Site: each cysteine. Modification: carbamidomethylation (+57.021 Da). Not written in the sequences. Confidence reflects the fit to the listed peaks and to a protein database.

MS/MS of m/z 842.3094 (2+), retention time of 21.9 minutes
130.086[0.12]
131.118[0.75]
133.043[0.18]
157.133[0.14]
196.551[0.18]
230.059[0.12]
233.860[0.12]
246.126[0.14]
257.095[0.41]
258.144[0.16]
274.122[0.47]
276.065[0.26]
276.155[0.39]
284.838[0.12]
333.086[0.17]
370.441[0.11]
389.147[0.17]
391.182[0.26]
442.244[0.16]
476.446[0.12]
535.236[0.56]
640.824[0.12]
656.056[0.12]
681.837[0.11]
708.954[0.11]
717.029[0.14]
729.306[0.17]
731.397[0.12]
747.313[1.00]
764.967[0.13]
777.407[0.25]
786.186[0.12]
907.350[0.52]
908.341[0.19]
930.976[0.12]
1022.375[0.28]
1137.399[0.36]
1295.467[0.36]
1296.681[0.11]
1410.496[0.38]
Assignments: {"130.086": "y(1)-NH3", "133.043": "immonium C(cam)", "246.126": "a(2)", "258.144": "y(2)-H2O", "274.122": "b(2)", "276.065": "internal-CD", "276.155": "y(2)", "333.086": "internal-CDG", "389.147": "b(3)", "391.182": "y(3)", "535.236": "y(5)", "729.306": "y(7)-H2O", "747.313": "y(7)", "907.350": "y(8)", "1022.375": "y(9)", "1137.399": "y(10)", "1295.467": "y(12)", "1410.496": "y(13)"}
Best match: LCDGTDDCPDGSDEK
Conf.: very high
Not ruled out: none in contention
Elemental formula: C63H98N18O32S2
Theoretical neutral mass: 1682.6036 Da
Precursor error: +0.4 ppm
Bonds covered: 9 of 14
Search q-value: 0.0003
Protein match: LDL receptor related protein 1 (LRP1, A0A671UYE3)
Residues: 1196-1210
Order not fixed by the main ion series: L1-C2, G4-T5, P9-D10, G11-S12, E14-K15

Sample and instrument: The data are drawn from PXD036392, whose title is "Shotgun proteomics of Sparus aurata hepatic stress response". The sample was obtained from Sparus aurata. Sample details: material: liver; trial: net handling; time: 45 days. Protease: trypsin. Run on Q Exactive.